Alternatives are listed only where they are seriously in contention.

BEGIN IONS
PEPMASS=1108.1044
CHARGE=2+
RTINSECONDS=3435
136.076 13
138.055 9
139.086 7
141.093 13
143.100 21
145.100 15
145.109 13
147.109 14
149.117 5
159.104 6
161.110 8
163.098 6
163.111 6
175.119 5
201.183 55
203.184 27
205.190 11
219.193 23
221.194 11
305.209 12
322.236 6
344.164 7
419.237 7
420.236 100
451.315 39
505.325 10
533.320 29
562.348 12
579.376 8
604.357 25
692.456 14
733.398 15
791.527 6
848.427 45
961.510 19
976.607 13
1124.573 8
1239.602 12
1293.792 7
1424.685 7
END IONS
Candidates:
1. (+304.21)-DLAEDLYDGQVLQK(+304.21) (99%)
Calculated monoisotopic mass: 2214.1993 Da; Precursor error: -2.3 ppm; Matched intensity: 58%; Bonds covered: 12 of 13; From protein: Alpha-parvin (PARVA, Q9NVD7); Organism: Homo sapiens; Observed mass: 2214.194 Da
Peak identities:
451.32	y1
579.38	y2
692.46	y3
791.53	y4
976.61	y6
420.24	b1
533.32	b2
604.36	b3
733.40	b4
848.43	b5
961.51	b6
1124.57	b7
1239.60	b8
1424.69	b10
562.35	y2-NH3
505.33	a2
136.08	Y immonium
305.21	cleaved tag

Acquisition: This one is from Homo sapiens. Conditions of this sample: material: uterosacral ligament connective tissue. Proteins were cut into peptides with trypsin. Acquired on Q Exactive.